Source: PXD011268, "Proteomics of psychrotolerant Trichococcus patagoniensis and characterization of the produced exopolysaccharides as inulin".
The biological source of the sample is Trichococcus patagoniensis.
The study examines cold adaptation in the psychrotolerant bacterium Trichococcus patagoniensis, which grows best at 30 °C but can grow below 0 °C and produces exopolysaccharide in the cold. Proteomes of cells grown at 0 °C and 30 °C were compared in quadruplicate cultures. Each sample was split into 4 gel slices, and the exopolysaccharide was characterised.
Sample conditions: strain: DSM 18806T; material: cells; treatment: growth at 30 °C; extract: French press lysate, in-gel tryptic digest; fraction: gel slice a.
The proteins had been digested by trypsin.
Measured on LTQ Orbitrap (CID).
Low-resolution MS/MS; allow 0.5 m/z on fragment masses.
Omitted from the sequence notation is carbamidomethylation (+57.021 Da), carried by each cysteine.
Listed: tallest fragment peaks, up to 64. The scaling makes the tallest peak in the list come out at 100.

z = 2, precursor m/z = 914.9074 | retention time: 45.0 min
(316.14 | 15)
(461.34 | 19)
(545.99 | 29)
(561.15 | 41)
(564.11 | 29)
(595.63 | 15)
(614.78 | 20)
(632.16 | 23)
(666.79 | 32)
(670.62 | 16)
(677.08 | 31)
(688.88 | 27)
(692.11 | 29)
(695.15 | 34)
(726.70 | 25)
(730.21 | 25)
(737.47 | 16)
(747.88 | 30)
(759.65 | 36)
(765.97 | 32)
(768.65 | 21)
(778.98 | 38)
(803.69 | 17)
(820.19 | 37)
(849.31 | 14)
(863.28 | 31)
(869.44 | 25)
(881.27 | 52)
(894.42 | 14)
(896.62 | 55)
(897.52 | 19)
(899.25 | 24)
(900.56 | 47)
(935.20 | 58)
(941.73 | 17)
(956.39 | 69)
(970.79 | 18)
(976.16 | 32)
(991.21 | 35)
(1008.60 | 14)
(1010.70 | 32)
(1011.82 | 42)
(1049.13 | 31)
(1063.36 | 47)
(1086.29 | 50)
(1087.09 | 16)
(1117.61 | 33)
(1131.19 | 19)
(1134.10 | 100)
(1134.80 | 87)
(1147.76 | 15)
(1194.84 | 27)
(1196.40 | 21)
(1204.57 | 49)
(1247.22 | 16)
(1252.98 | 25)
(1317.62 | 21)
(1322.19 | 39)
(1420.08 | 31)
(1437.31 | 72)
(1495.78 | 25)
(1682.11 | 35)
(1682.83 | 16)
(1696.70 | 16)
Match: EYVDGMAQDMQDLWK
Assignment confidence: probable
Molecular formula: C79H117N19O27S2
Error: +10.6 ppm
Source protein: Methionine--tRNA ligase (metG, A0A2T5IPC9)
Organism: Trichococcus patagoniensis
Peaks accounted for: 545.99 -> b5-H2O+, 561.15 -> y4+, 564.11 -> b5+, 677.08 -> b6-H2O+, 688.88 -> y5+, 695.15 -> b6+, 765.97 -> b7+, 768.65 -> y13++, 820.19 -> y6+, 935.20 -> y7+, 991.21 -> b9-H2O+, 1063.36 -> y8+, 1134.10 -> y9+, 1322.19 -> y11+, 1437.31 -> y12+